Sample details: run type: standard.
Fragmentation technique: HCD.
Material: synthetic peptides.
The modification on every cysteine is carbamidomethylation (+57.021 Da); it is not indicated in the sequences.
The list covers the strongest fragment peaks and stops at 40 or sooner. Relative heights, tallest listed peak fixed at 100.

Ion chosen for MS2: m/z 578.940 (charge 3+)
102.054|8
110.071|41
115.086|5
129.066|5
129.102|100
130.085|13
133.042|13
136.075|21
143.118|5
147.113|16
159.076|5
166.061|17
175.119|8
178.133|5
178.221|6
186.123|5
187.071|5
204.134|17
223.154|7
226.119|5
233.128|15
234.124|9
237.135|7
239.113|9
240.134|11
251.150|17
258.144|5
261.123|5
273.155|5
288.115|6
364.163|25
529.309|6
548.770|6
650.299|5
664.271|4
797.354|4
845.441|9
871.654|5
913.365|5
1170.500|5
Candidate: HIGEKPYKCEECGK (fairly confident)
Formula: C73H115N21O24S2; Explained intensity: 63%
Labelled peaks: 147.113 is y1, 204.134 is y2, 364.163 is y3, 1170.500 is y9, 251.150 is b2, 129.102 is y1-H2O, 130.085 is y1-NH3, 186.123 is y2-H2O, 548.770 is b9-NH3++, 223.154 is a2, 102.054 is imm(E), 110.071 is imm(H), 133.042 is imm(C(cam)), 136.075 is imm(Y)